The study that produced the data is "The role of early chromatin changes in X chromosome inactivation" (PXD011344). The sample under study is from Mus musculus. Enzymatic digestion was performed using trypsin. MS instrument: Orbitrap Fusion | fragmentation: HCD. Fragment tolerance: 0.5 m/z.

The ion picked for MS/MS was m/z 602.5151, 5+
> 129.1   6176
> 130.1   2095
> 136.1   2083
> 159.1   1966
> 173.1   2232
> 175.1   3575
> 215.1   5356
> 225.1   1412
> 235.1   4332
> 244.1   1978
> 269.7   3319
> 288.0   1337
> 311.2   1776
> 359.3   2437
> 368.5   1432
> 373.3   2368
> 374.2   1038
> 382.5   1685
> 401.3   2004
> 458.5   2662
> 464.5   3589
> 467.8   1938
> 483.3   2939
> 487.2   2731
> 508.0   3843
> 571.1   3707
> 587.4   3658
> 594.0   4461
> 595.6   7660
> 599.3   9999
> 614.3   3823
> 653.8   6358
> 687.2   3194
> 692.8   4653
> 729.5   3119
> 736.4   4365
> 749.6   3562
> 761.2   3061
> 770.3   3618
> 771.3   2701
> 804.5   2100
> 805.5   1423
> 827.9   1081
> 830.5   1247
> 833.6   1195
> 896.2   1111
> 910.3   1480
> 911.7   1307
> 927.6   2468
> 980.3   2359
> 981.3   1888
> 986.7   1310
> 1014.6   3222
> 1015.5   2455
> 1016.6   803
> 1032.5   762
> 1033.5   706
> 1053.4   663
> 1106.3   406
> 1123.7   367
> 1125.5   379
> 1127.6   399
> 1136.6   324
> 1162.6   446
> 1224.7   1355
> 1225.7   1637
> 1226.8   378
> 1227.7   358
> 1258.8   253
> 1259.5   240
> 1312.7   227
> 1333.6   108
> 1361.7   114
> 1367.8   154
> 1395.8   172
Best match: EIAKSPHSTVPEHHPHPISPYEHLLR, 99%
PTMs: none; Calculated monoisotopic mass: 3007.5417 Da; Cleavages seen: 12 of 25; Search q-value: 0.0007; Species: Mus musculus; Neutral mass: 3007.539 Da
Peak labels: Imm-Y 136.1, y1 175.1, a2 215.1, b2-H2O 225.1, y4^2 269.7, y2 288.0, b7^2 382.5, y3 401.3, y7^2 464.5, y8^2 508.0, b16^3 595.6, y16^3 653.8, y19^3 749.6, y6 830.5, b8-NH3 833.6, y7 927.6, y16^2 980.3, y8 1014.6, y8 M+1 1015.5, y19^2 1123.7, y9 1127.6, b21-H2O^2 1162.6, y10 1224.7, b12-H2O 1258.8, b12-NH3 1259.5, y11 1361.7